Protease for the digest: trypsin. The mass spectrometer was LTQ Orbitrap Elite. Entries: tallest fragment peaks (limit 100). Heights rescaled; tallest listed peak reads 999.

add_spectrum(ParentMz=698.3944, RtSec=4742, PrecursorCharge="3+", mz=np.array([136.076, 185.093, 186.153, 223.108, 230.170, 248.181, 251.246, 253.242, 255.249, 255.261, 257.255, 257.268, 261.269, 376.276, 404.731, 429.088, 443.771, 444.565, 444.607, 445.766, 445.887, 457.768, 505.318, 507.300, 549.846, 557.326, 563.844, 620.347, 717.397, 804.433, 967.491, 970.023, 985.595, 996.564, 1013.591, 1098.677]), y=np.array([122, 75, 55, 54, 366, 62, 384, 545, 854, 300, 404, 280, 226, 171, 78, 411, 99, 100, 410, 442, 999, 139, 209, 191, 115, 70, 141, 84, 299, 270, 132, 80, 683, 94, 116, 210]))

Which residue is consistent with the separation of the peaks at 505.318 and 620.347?
Delta = 115.029; match: aspartate (D) (residue mass 115.027).

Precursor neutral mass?
2092.161 Da, where the mass equals 3 times (m/z − 1.00728).

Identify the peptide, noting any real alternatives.
[+229.1629]-TSRPATAVIYSPDEK[+229.1629], very strong

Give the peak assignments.
136.076 -> imm(Y), 230.170 -> tag ion, 376.276 -> y1, 457.768 -> b7++, 505.318 -> y2, 507.300 -> b8++, 557.326 -> b3-NH3, 563.844 -> b9++, 620.347 -> y3, 717.397 -> y4, 804.433 -> y5, 967.491 -> y6, 985.595 -> a8, 996.564 -> b8-NH3, 1013.591 -> b8

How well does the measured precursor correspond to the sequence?
Compared with the calculated m/z (698.3929), the error amounts to +2.1 ppm.